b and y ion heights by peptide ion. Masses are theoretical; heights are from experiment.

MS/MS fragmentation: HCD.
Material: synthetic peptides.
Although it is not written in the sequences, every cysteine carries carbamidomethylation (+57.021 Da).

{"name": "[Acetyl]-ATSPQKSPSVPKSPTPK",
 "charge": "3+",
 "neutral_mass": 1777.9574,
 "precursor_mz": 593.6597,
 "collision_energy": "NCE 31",
 "mz": [147.1128, 215.1026, 244.1656, 302.1347, 345.2133, 371.6901, 377.7265, 427.2607, 442.2660, 463.7325, 519.3031, 529.2980, 562.8192, 626.8666, 655.3409, 657.3930, 669.3566, 690.8959, 739.4223, 742.3730, 754.4457, 768.4069, 782.9383, 833.4622, 853.5142, 926.4578, 940.5462, 1025.5262, 1037.5990, 1124.6310, 1252.7260],
 "y": [4, 13, 33, 5, 3, 2, 79, 2, 9, 2, 5, 23, 3, 9, 3, 12, 3, 2, 43, 23, 100, 5, 10, 4, 5, 28, 4, 13, 11, 7, 2],
 "annotation": ["y1", "b2", "y2", "b3", "y3", "b7 2+", "y7 2+", "y8 2+", "y4", "b9 2+", "y10 2+", "y5", "y11 2+", "y12 2+", "b6", "y6", "b13 2+", "y13 2+", "y14 2+", "b7", "y7", "b15 2+", "y15 2+", "y16 2+", "y8", "b9", "y9", "b10", "y10", "y11", "y12"]}

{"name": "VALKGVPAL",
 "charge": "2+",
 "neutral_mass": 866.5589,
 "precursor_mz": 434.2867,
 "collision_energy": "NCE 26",
 "mz": [132.1019, 171.1128, 203.1390, 284.1969, 300.1918, 333.2209, 368.7394, 412.2918, 469.3133, 568.3817, 584.3766, 697.4607, 736.4716, 768.4978],
 "y": [81, 22, 7, 3, 54, 27, 6, 3, 15, 87, 7, 40, 100, 23],
 "annotation": ["y1", "b2", "y2", "b3", "y3", "b7 2+", "b8 2+", "b4", "b5", "b6", "y6", "y7", "b8", "y8"]}

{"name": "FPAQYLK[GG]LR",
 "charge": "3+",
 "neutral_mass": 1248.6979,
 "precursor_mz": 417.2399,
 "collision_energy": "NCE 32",
 "mz": [175.1190, 245.1284, 288.2030, 316.1656, 322.2161, 444.2242, 530.3409, 551.8220, 607.2875, 643.4250, 720.3715, 806.4883, 934.5469, 1005.5840],
 "y": [30, 12, 65, 8, 2, 29, 100, 5, 15, 32, 3, 37, 17, 15],
 "annotation": ["y1", "b2", "y2", "b3", "y4 2+", "b4", "y3", "y8 2+", "b5", "y4", "b6", "y5", "y6", "y7"]}

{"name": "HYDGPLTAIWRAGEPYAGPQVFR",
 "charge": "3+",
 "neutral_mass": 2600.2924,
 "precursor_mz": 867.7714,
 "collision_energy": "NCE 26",
 "mz": [301.1295, 416.1565, 784.3862, 1034.5417, 1065.0681, 1093.5789, 1151.0924, 1232.6240],
 "y": [86, 29, 14, 14, 14, 43, 100, 43],
 "annotation": ["b2", "b3", "b14 2+", "y9", "y19 2+", "y20 2+", "y21 2+", "y22 2+"]}

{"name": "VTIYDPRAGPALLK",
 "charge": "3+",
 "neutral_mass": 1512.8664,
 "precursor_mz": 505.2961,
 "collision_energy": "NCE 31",
 "mz": [147.1128, 187.1441, 201.1234, 260.1969, 461.7953, 519.3087, 592.2977, 600.8404, 657.3824, 707.9062, 922.5833],
 "y": [10, 9, 10, 6, 100, 1, 1, 8, 23, 18, 5],
 "annotation": ["y1", "y3 2+", "b2", "y2", "y9 2+", "y10 2+", "b5", "y11 2+", "y12 2+", "y13 2+", "y9"]}

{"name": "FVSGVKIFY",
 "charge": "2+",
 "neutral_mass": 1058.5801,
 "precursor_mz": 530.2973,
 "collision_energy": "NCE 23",
 "mz": [182.0812, 247.1441, 329.1496, 334.1761, 391.1976, 407.2289, 439.7604, 456.7631, 490.2660, 570.3286, 669.3970, 726.4185, 731.4450, 813.4505, 878.5134, 912.5189],
 "y": [14, 43, 8, 4, 1, 1, 1, 1, 2, 4, 2, 7, 9, 100, 13, 4],
 "annotation": ["y1", "b2", "y2", "b3", "b4", "y7 2+", "b8 2+", "y8 2+", "b5", "y4", "y5", "y6", "b7", "y7", "b8", "y8"]}

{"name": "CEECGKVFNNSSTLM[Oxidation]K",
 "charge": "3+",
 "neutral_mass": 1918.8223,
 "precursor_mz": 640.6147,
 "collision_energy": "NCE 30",
 "mz": [147.1128, 290.0805, 294.1482, 407.2323, 419.1231, 432.1729, 505.7072, 508.2799, 529.2527, 579.1537, 595.3120, 619.7501, 636.1752, 671.3452, 682.3440, 751.3605, 764.2702, 796.3869, 815.8818, 863.3386, 880.4031, 910.4299, 1010.4070, 1057.4983, 1156.5667],
 "y": [29, 100, 39, 18, 43, 6, 6, 22, 4, 4, 37, 8, 8, 37, 41, 57, 6, 31, 90, 18, 27, 39, 14, 33, 20],
 "annotation": ["y1", "b2", "y2", "y3", "b3", "b7 2+", "b8 2+", "y4", "y9 2+", "b4", "y5", "b10 2+", "b5", "y12 2+", "y6", "y13 2+", "b6", "y7", "y14 2+", "b7", "y15 2+", "y8", "b8", "y9", "y10"]}

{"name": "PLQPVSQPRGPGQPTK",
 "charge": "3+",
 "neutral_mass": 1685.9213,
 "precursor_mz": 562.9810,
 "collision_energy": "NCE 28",
 "mz": [147.1128, 211.1441, 339.2027, 345.2133, 469.2643, 576.8096, 626.3439, 671.8649, 674.8702, 738.8995, 795.4415, 937.5214, 1152.6119],
 "y": [1, 12, 17, 5, 3, 8, 3, 1, 100, 18, 9, 2, 2],
 "annotation": ["y1", "b2", "b3", "y3", "y9 2+", "y11 2+", "y12 2+", "b13 2+", "y13 2+", "y14 2+", "y15 2+", "y9", "y11"]}

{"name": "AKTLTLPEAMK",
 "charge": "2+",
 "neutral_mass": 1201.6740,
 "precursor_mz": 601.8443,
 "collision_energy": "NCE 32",
 "mz": [147.1128, 200.1394, 278.1533, 301.1870, 349.1904, 414.2711, 478.2330, 515.3188, 566.3257, 575.2858, 628.4028, 688.3698, 789.4175, 854.4982, 902.5016, 925.5353, 1003.5493, 1056.5758],
 "y": [20, 83, 8, 16, 14, 7, 1, 2, 16, 94, 5, 22, 53, 2, 42, 3, 100, 3],
 "annotation": ["y1", "b2", "y2", "b3", "y3", "b4", "y4", "b5", "y10 2+", "y5", "b6", "y6", "y7", "b8", "y8", "b9", "y9", "b10"]}

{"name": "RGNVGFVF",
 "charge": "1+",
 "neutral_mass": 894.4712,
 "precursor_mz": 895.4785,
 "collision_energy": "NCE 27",
 "mz": [166.0863, 214.1299, 328.1728, 427.2412, 484.2627, 631.3311, 730.3995],
 "y": [9, 10, 14, 14, 9, 26, 100],
 "annotation": ["y1", "b2", "b3", "b4", "b5", "b6", "b7"]}

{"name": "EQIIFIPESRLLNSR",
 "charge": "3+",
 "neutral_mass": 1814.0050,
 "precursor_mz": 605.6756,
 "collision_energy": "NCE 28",
 "mz": [258.1085, 371.1925, 423.2512, 484.2766, 536.2989, 592.8409, 666.3751, 722.9172, 779.4592],
 "y": [17, 8, 4, 1, 41, 28, 100, 67, 44],
 "annotation": ["b2", "b3", "y7 2+", "b4", "y9 2+", "y10 2+", "y11 2+", "y12 2+", "y13 2+"]}

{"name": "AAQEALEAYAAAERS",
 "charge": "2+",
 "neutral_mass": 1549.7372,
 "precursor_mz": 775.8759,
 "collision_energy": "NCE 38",
 "mz": [106.0499, 136.0737, 143.0815, 262.1510, 271.1401, 391.1936, 400.1827, 462.2307, 471.2198, 533.2678, 584.3038, 604.3049, 713.3464, 767.3682, 838.4053, 967.4479, 1080.5320, 1151.5691, 1280.6117, 1408.6703],
 "y": [1, 10, 41, 33, 42, 11, 35, 26, 17, 35, 5, 43, 2, 58, 100, 97, 82, 58, 34, 2],
 "annotation": ["y1", "imm. Y", "b2", "y2", "b3", "y3", "b4", "y4", "b5", "y5", "b6", "y6", "b7", "y7", "y8", "y9", "y10", "y11", "y12", "y13"]}